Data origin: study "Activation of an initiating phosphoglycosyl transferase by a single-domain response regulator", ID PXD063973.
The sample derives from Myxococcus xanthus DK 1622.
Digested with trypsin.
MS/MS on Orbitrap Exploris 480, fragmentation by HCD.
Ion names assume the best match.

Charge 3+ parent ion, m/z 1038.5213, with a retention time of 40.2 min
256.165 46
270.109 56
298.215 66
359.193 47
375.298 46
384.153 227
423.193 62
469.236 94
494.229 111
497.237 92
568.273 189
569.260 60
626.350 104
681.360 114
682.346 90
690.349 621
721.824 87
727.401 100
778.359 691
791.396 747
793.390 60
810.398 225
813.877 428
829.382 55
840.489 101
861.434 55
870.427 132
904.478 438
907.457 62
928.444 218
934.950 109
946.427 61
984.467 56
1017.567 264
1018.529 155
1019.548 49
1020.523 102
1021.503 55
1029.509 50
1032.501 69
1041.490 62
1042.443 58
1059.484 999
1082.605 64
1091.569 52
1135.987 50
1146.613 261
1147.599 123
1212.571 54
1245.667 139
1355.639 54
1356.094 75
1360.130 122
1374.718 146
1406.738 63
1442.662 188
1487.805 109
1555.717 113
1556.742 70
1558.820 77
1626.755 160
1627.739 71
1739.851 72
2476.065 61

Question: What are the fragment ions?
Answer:
270.11: PGD internal
298.22: IAI internal
359.19: y3-CH4SO
384.15: PGDN internal
423.19: y3
494.23: y4
497.24: PGDNI internal
568.27: PGDNIA internal
569.26: PENVE internal
626.35: y6-CH4SO
682.35: b6
690.35: y6
727.40: y7-CH4SO
791.40: y7
829.38: b7
840.49: y8-CH4SO
904.48: y8
928.44: b8
1017.57: y9
1032.50: precursor-H2O+++
1041.49: b9-H2O
1042.44: b9-NH3
1059.48: b9
1082.61: y10-CH4SO
1146.61: y10
1245.67: y11
1374.72: y12
1487.81: y13
1555.72: b14
1558.82: y14
1626.76: b15
1739.85: b16

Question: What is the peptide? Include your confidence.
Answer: LPENVEM(ox)VMPGDNIAIEVELITPVAM(ox)EK
P(correct): 95%

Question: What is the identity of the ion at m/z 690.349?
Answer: Ion: y6. m/z: 690.349. Corresponds to the last 6 residues (PVAMEK), charge 1+.

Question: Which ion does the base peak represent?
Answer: m/z 1059.484 is due to b9, that is, the first 9 residues (LPENVEMVM), charge 1+.

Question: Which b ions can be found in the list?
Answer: b6, b7, b8, b9, b14, b15 and b16.

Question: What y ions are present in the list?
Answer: y3, y4, y6, y7, y8, y9, y10, y11, y12, y13 and y14.